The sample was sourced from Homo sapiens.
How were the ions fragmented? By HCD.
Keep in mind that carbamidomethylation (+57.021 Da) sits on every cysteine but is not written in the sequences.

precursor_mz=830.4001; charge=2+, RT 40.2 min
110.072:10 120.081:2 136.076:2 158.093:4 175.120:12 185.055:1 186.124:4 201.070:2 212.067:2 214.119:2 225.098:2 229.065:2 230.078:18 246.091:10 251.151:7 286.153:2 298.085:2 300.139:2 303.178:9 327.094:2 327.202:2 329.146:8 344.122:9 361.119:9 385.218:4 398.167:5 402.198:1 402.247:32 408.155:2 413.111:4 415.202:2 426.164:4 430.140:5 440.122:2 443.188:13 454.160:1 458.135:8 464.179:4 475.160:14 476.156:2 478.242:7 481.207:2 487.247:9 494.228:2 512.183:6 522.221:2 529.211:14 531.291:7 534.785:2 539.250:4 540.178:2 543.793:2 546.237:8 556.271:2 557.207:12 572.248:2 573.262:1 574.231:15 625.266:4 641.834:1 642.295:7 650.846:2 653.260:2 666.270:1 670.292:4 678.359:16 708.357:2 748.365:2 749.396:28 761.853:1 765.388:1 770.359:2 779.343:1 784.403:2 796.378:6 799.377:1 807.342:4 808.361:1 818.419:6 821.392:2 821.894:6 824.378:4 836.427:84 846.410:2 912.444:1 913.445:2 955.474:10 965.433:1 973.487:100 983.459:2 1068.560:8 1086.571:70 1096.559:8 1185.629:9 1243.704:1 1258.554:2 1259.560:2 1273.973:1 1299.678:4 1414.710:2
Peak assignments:
immonium H	110.072
immonium F	120.081
y_1-NH3	158.093
y_1	175.120
int. NV-CO	186.124
int. NV	214.119
int. HS	225.098
b_2-NH3	229.065
int. ND	230.078
b_2	246.091
int. LH	251.151
y_3-NH3	286.153
y_3	303.178
int. NVL	327.202
int. DNV	329.146
int. NDN	344.122
b_3	361.119
y_4-NH3	385.218
y_4	402.247
int. NDNV	443.188
b_4-NH3	458.135
b_4	475.160
y_9-H2O++	478.242
y_9++	487.247
y_5	531.291
y_10-H2O++	534.785
y_10++	543.793
a_5	546.237
b_5-NH3	557.207
b_5	574.231
y_12-NH3++	641.834
b_6-NH3	670.292
y_6	678.359
y_7	749.396
a_7	796.378
b_7-NH3	807.342
y_8-H2O	818.419
parent-H2O++	821.392
parent-NH3++	821.894
b_7	824.378
y_8	836.427
y_9-H2O	955.474
y_9	973.487
y_10-H2O	1068.560
y_10	1086.571
y_11	1185.629
b_11	1258.554
b_11 13C	1259.560
y_12	1299.678
y_13	1414.710
Candidate: MNDNVLHSAFEVGAR [99%]
Mass error: +1.3 ppm | Share of listed intensity explained: 82% | Bonds covered: 12 of 14 | From protein: GDP-L-fucose synthase (GFUS, Q13630) | Residues: 93-107 | Residues whose order the peaks leave open: M1-N2, G13-A14